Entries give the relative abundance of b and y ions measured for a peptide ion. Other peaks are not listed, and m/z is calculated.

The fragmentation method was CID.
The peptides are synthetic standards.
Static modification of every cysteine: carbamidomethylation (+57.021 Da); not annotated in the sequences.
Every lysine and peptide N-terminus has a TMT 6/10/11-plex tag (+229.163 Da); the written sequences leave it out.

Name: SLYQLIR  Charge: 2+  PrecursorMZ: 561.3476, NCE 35
[175.119] 26 = y(1)
[288.203] 4 = y(2)
[317.202] 15 = b(1)
[401.287] 5 = y(3)
[430.286] 23 = b(2)
[529.346] 9 = y(4)
[593.350] 31 = b(3)
[692.409] 20 = y(5)
[721.408] 83 = b(4)
[805.493] 21 = y(6)
[834.492] 100 = b(5)
[947.576] 49 = b(6)

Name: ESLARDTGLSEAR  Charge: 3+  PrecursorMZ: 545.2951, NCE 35
[175.119] 2 = y(1)
[246.156] 27 = y(2)
[359.213] 2 = b(1)
[393.737] 4 = b(5)^2
[451.251] 10 = b(6)^2
[462.231] 3 = y(4)
[530.285] 9 = b(8)^2
[559.329] 2 = b(3)
[575.315] 2 = y(5)
[586.827] 3 = b(9)^2
[630.366] 10 = b(4)
[632.336] 4 = y(6)
[638.336] 5 = y(12)^2
[694.865] 100 = b(11)^2
[730.383] 7 = b(12)^2
[733.384] 4 = y(7)
[848.411] 2 = y(8)

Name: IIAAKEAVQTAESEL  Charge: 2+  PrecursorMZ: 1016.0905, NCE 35
[343.254] 11 = b(1)
[456.338] 7 = b(2)
[477.219] 1 = y(4)
[527.375] 13 = b(3)
[548.256] 2 = y(5)
[578.379] 17 = b(7)^2
[598.413] 14 = b(4)
[627.913] 30 = b(8)^2
[649.304] 4 = y(6)
[691.942] 39 = b(9)^2
[717.388] 4 = y(11)^2
[742.466] 52 = b(10)^2
[752.906] 1 = y(12)^2
[777.362] 4 = y(7)
[777.985] 28 = b(11)^2
[788.425] 7 = y(13)^2
[842.506] 72 = b(12)^2
[844.967] 6 = y(14)^2
[876.431] 12 = y(8)
[886.022] 97 = b(13)^2
[947.468] 5 = y(9)
[950.543] 100 = b(14)^2
[955.670] 11 = b(5)
[1076.511] 1 = y(10)
[1084.713] 12 = b(6)
[1155.750] 19 = b(7)
[1254.819] 30 = b(8)
[1382.877] 14 = b(9)
[1433.769] 4 = y(11)
[1483.925] 3 = b(10)
[1504.806] 4 = y(12)
[1554.962] 1 = b(11)
[1575.843] 5 = y(13)
[1688.927] 6 = y(14)

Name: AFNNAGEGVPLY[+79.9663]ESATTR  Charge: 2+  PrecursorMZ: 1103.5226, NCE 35
[377.214] 3 = y(3)
[448.276] 9 = b(2)
[535.283] 12 = y(5)
[562.319] 8 = b(3)
[664.326] 5 = y(6)
[676.362] 18 = b(4)
[747.399] 19 = b(5)
[804.420] 11 = b(6)
[907.356] 7 = y(7)
[933.463] 45 = b(7)
[953.423] 1 = y(17)^2
[990.484] 33 = b(8)
[1020.440] 8 = y(8)
[1089.553] 72 = b(9)
[1117.493] 100 = y(9)
[1216.561] 8 = y(10)
[1273.582] 44 = y(11)
[1299.689] 7 = b(11)
[1402.625] 2 = y(12)
[1459.646] 19 = y(13)
[1530.684] 9 = y(14)
[1542.719] 3 = b(12)
[1644.727] 6 = y(15)
[1671.762] 7 = b(13)
[1758.769] 4 = y(16)
[1829.831] 1 = b(15)
[1905.838] 4 = y(17)

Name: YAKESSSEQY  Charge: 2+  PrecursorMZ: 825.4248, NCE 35
[393.234] 5 = b(1)
[464.271] 3 = b(2)
[519.305] 7 = b(5)^2
[562.821] 8 = b(6)^2
[606.337] 9 = b(7)^2
[670.859] 42 = b(8)^2
[734.888] 100 = b(9)^2
[950.571] 5 = b(4)
[1037.603] 2 = b(5)
[1124.635] 2 = b(6)
[1186.579] 4 = y(8)
[1211.667] 3 = b(7)
[1257.616] 8 = y(9)
[1340.710] 6 = b(8)

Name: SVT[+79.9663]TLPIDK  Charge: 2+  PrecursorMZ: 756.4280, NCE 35
[317.202] 4 = b(1)
[376.276] 33 = y(1)
[416.271] 5 = b(2)
[491.303] 4 = y(2)
[597.285] 2 = b(3)
[698.332] 100 = b(4)
[701.440] 63 = y(4)
[811.416] 16 = b(5)
[814.524] 12 = y(5)
[915.571] 39 = y(6)
[1021.553] 2 = b(7)
[1096.585] 1 = y(7)
[1136.580] 15 = b(8)

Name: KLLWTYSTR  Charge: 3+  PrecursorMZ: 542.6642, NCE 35
[175.119] 12 = y(1)
[276.167] 2 = y(2)
[294.218] 40 = b(1)^2
[350.760] 75 = b(2)^2
[363.199] 6 = y(3)
[407.302] 100 = b(3)^2
[500.341] 57 = b(4)^2
[526.262] 19 = y(4)
[550.865] 52 = b(5)^2
[587.428] 5 = b(1)
[627.310] 41 = y(5)
[632.397] 54 = b(6)^2
[675.913] 58 = b(7)^2
[700.512] 5 = b(2)
[726.437] 26 = b(8)^2
[813.596] 76 = b(3)
[926.473] 19 = y(7)
[999.676] 2 = b(4)
[1039.557] 11 = y(8)
[1100.723] 1 = b(5)

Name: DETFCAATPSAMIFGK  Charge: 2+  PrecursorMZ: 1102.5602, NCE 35
[345.197] 6 = b(1)
[376.276] 4 = y(1)
[433.297] 10 = y(2)
[474.240] 7 = b(2)
[575.287] 9 = b(3)
[580.366] 20 = y(3)
[693.450] 11 = y(4)
[722.356] 15 = b(4)
[824.490] 9 = y(5)
[865.944] 2 = y(14)^2
[882.386] 19 = b(5)
[895.527] 5 = y(6)
[953.424] 24 = b(6)
[982.559] 4 = y(7)
[1024.461] 43 = b(7)
[1079.612] 100 = y(8)
[1125.508] 37 = b(8)
[1180.660] 24 = y(9)
[1251.697] 18 = y(10)
[1309.593] 2 = b(10)
[1322.734] 16 = y(11)
[1380.630] 4 = b(11)
[1482.765] 12 = y(12)
[1511.671] 7 = b(12)
[1624.755] 6 = b(13)
[1629.833] 4 = y(13)
[1730.881] 4 = y(14)
[1771.823] 4 = b(14)
[1859.923] 3 = y(15)

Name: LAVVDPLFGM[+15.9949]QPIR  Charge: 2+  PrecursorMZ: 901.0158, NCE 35
[343.254] 7 = b(1)
[385.256] 1 = y(3)
[414.291] 11 = b(2)
[513.360] 15 = b(3)
[612.428] 10 = b(4)
[717.371] 2 = y(6)
[727.455] 100 = b(5)
[864.440] 2 = y(7)
[937.592] 2 = b(7)
[1074.576] 80 = y(9)
[1084.660] 4 = b(8)
[1189.603] 9 = y(10)
[1288.717] 10 = b(10)
[1387.740] 5 = y(12)
[1416.776] 2 = b(11)
[1458.777] 6 = y(13)

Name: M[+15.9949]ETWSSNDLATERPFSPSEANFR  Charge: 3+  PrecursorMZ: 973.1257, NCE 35
[507.267] 22 = y(4)
[654.328] 22 = y(11)^2
[820.395] 11 = y(7)
[861.434] 100 = y(15)^2
[907.427] 11 = y(8)
[1151.548] 44 = y(10)
[1156.041] 22 = y(20)^2
[1196.509] 22 = b(8)
[1206.055] 33 = b(19)^2
[1271.086] 22 = y(22)^2
[1380.630] 11 = b(10)

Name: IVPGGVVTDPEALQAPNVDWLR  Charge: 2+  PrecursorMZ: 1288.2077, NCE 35
[442.323] 14 = b(2)
[474.282] 11 = y(3)
[596.397] 2 = b(4)
[653.418] 3 = b(5)
[688.378] 2 = y(5)
[752.487] 6 = b(6)
[851.555] 8 = b(7)
[899.473] 17 = y(7)
[952.603] 4 = b(8)
[962.002] 1 = y(17)^2
[970.510] 16 = y(8)
[1067.630] 93 = b(9)
[1098.569] 4 = y(9)
[1117.084] 3 = y(21)^2
[1211.653] 4 = y(10)
[1364.762] 4 = b(12)
[1477.846] 3 = b(13)
[1508.786] 100 = y(13)
[1605.905] 5 = b(14)
[1623.812] 5 = y(14)
[1676.942] 5 = b(15)
[1724.860] 6 = y(15)
[1823.929] 5 = y(16)

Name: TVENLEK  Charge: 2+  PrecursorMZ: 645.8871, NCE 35
[331.218] 51 = b(1)
[376.276] 100 = y(1)
[430.286] 43 = b(2)
[431.248] 5 = y(5)^2
[505.318] 47 = y(2)
[559.329] 91 = b(3)
[618.402] 38 = y(3)
[673.372] 43 = b(4)
[732.445] 91 = y(4)
[786.456] 38 = b(5)
[861.488] 68 = y(5)
[915.498] 88 = b(6)
[960.556] 73 = y(6)

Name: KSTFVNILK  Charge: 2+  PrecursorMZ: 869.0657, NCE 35
[358.747] 4 = y(4)^2
[376.276] 95 = y(1)
[461.792] 6 = b(4)^2
[489.360] 67 = y(2)
[511.326] 9 = b(5)^2
[568.347] 73 = b(6)^2
[587.428] 85 = b(1)
[602.444] 34 = y(3)
[624.889] 62 = b(7)^2
[674.460] 20 = b(2)
[681.431] 27 = b(8)^2
[716.487] 61 = y(4)
[775.508] 21 = b(3)
[815.555] 36 = y(5)
[922.576] 39 = b(4)
[962.624] 28 = y(6)
[1021.645] 53 = b(5)
[1063.671] 29 = y(7)
[1135.688] 67 = b(6)
[1150.703] 99 = y(8)
[1248.772] 83 = b(7)
[1361.856] 100 = b(8)